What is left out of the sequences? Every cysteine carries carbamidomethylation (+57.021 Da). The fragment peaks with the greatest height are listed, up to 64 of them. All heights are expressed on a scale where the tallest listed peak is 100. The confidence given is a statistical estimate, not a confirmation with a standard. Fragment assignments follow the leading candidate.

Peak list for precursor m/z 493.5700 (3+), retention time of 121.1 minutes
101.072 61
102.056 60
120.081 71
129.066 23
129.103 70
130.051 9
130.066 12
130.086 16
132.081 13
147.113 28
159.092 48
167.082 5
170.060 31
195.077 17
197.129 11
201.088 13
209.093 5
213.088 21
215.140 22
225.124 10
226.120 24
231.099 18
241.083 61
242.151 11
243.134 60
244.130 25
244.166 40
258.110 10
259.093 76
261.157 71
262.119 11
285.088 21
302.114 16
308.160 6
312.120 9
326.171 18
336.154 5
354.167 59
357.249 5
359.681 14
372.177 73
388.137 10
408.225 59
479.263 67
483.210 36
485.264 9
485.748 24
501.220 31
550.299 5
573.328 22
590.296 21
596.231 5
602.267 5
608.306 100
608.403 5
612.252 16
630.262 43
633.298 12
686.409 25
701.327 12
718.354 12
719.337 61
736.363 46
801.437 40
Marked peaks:
- y1, 147.113
- y2, 261.157
- y3, 408.225
- y4, 479.263
- y5, 608.306
- y6, 736.363
- b2, 259.093
- b3, 372.177
- b4, 501.220
- b5, 630.262
- y1-H2O, 129.103
- y1-NH3, 130.086
- y2-NH3, 244.130
- y5-H2O, 590.296
- y6-H2O, 718.354
- y6-NH3, 719.337
- y6-H2O^2, 359.681
- b2-H2O, 241.083
- b3-H2O, 354.167
- b4-H2O, 483.210
- b5-H2O, 612.252
- a1, 102.056
- a2, 231.099
- a5, 602.267
- int. EA, 201.088
- int. EL-CO, 215.140
- int. EL-H2O, 225.124
- int. LQ, 242.151
- int. EL, 243.134
- int. QE, 258.110
- int. FN, 262.119
- int. LEEL, 485.264
- Imm-Q, 101.072
- Imm-F, 120.081
Assignment: EELEELQEAFNK
Estimated probability: 0.90
Intensity explained: 73% | Cleavages seen: 10 of 11 | Stretches of unproven order: none

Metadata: Sample from Homo sapiens. Sample conditions: material: cell line. Proteins were cut into peptides with trypsin. The peptide ions were fragmented by HCD.